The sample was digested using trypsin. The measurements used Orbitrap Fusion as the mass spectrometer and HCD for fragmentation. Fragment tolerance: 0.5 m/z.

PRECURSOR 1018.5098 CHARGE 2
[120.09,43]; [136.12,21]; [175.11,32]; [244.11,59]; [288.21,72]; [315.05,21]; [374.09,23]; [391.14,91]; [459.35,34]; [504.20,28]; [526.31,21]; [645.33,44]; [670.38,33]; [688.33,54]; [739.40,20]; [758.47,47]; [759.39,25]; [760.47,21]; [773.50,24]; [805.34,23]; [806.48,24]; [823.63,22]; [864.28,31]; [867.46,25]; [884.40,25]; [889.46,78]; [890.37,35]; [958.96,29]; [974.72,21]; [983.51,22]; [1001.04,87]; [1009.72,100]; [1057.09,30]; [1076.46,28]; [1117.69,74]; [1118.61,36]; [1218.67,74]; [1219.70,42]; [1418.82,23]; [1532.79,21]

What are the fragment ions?
y1 +R (175.11), y2 +L (288.21), y5 +NQD (645.33), y6 +L (758.47), y7 +M (889.46), y9 +VE (1117.69), y10 +T (1218.67), y12 +SL (1418.82), y13 +N (1532.79), y14^2 +L (823.63), b2 +QD (244.11), b3 +F (391.14), b4 +L (504.20), b3-17 (374.09), b6-17 (688.33), parent-18^2 (1009.72), Imm-F (120.09), y6 13C (759.39), y7 13C (890.37), y9 13C (1118.61), y10 13C (1219.70)

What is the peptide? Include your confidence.
QDFLNSLTVEMLNQDLR - 0.99